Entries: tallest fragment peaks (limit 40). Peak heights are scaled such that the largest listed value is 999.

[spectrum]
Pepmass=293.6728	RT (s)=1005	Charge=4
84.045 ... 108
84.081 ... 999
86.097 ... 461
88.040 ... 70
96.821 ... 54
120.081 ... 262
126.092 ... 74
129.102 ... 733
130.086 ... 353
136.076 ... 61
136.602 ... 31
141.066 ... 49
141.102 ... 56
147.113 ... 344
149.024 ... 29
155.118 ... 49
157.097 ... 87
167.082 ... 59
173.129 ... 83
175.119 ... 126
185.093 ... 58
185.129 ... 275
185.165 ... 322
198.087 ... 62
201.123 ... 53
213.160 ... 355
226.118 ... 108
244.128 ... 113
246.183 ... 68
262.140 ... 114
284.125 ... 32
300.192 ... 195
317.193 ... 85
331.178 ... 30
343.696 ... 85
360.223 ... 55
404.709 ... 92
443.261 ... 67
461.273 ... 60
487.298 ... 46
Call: VLSPADKTNVK
Confidence: 99%
Precursor mass error: +1.1 ppm
Backbone bonds with an ion: 6 of 10
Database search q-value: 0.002
Protein match: Hemoglobin subunit alpha (HBA1, P69905)
Residues: 2-12
Fragment matches: 84.081 (K-NH3 immonium), 86.097 (L/I immonium), 88.040 (D immonium), 129.102 (y1-H2O), 130.086 (y1-NH3), 147.113 (y1), 185.165 (a2), 213.160 (b2), 246.183 (y2), 284.125 (int PAD), 300.192 (b3), 343.696 (y6-H2O(2+)), 360.223 (y3), 443.261 (y4-H2O), 461.273 (y4)

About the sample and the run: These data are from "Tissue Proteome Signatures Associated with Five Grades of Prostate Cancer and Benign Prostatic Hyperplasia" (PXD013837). Sample from Homo sapiens. Sample conditions: material: prostate tissue; clinical group: benign prostatic hyperplasia. Proteins were proteolysed with trypsin. The fragmentation method was HCD, and the measurements were made on Q Exactive.